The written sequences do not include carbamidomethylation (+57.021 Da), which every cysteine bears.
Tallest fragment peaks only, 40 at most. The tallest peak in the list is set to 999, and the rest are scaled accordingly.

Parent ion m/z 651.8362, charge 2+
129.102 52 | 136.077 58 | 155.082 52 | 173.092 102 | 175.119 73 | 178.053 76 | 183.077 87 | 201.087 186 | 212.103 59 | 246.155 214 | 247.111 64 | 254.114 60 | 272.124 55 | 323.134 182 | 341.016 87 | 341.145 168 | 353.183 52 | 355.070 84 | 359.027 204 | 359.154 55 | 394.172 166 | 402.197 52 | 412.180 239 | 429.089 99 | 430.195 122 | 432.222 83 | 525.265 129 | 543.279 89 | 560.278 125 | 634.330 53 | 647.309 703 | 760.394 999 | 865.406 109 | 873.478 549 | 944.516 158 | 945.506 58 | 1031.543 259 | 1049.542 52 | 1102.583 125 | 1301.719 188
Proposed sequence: EAASAILSQADAR
ID confidence: near certain, 99%
Modifications: none
Elemental formula: C53H91N17O21
Monoisotopic mass: 1301.6575 Da
Intensity explained: 73%
From protein: Guanine nucleotide-binding protein-like 3 (GNL3, Q9BVP2)
Measured neutral mass: 1301.658 Da
Peptide ends: one end was not made by the enzyme
Fragment annotation: y1 = 175.119; y2 = 246.155; y4 = 432.222; y5 = 560.278; y6 = 647.309; y7 = 760.394; y8 = 873.478; y9 = 944.516; y10 = 1031.543; y11 = 1102.583; b2 = 201.087; b3 = 272.124; b4 = 359.154; b5 = 430.195; b6 = 543.279; b2-H2O = 183.077; b3-H2O = 254.114; b4-H2O = 341.145; b5-H2O = 412.180; b6-H2O = 525.265; a2 = 173.092; a5 = 402.197

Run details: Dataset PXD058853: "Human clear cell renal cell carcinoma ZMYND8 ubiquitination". The sample material stems from Homo sapiens. Sample details: strain: HEK293T; material: cell lysate immunoprecipitate; genotype: overexpression of tagged ZMYND8, ubiquitin and SPOP. The digesting enzyme was trypsin. Mass spectrometer used: LTQ Orbitrap Elite. Processing: isotope clusters collapsed and converted to charge 1; other peaks left as measured.